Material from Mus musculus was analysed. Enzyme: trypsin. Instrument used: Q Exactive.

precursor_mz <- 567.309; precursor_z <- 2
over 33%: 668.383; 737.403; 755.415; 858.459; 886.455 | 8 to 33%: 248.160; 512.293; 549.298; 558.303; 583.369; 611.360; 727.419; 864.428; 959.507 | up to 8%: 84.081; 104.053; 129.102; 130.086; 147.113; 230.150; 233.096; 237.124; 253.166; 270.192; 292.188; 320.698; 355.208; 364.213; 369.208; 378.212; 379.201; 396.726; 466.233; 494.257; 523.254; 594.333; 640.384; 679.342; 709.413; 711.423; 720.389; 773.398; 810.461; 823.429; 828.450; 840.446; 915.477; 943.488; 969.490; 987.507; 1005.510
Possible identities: {"LRGGAGVGSMTK": "99%"}
Share of listed intensity explained: 91%; Bonds covered: 8 of 11; Protein's organism: Mus musculus; Observed mass: 1132.603 Da; Specificity: one end was not made by the enzyme; Order taken from the database: L1-R2, G3-A5
Fragment annotation:
  84.081 imm K-NH3
  104.053 imm M
  129.102 y1-H2O
  130.086 y1-NH3
  147.113 y1
  230.150 y2-H2O
  233.096 int. MT
  248.160 y2
  253.166 b2-NH3
  270.192 b2
  369.208 b9-H2O²⁺
  378.212 b9²⁺
  379.201 y3
  466.233 y4
  494.257 b11²⁺
  512.293 b6
  523.254 y5
  558.303 precursor-H2O²⁺
  583.369 a7
  594.333 b7-NH3
  611.360 b7
  640.384 a8
  668.383 b8
  679.342 y7
  727.419 a9
  737.403 b9-H2O
  755.415 b9
  858.459 a10
  864.428 y10
  886.455 b10
  959.507 a11
  969.490 b11-H2O
  987.507 b11